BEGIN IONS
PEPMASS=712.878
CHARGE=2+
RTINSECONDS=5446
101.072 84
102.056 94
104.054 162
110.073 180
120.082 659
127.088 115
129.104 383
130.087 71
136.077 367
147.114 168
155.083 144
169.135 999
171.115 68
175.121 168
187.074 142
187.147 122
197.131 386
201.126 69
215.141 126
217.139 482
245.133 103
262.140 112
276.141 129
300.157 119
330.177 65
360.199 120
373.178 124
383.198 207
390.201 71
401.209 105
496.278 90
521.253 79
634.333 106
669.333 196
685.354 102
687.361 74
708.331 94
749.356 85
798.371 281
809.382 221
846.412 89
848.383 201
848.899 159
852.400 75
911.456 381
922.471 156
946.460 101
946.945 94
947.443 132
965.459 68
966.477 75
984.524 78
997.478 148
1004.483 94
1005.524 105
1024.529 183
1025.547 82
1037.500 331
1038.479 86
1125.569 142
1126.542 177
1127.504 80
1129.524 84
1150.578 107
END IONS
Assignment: DALTLLEYTETR
Posterior probability: 99%
Modifications: none | Molecular formula: C62H101N15O23 | Calculated mass: 1423.7195 Da | Matched intensity: 23% | Cleavages seen: 7 of 11 | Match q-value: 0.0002 | Protein: CDK5 regulatory subunit-associated protein 3 (CDK5RAP3, Q96JB5) | Residues: 339-350 | Taxon: Homo sapiens | Residues the ladder does not order: D1-A2, Y8-T11
Fragment ions: imm E 102.056 | imm Y 136.077 | y1 175.121 | b2 187.074 | b3 300.157 | b4-H2O 383.198 | b4 401.209 | b5-H2O 496.278 | y5 669.333 | y6 798.371 | y7 911.456 | y8 1024.529 | y9 1125.569

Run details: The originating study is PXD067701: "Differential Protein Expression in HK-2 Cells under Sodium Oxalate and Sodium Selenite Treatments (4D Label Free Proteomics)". Source organism: Homo sapiens. Recorded for this sample: strain: HK-2; material: cells. The digestion used trypsin. Acquired on Q Exactive with HCD.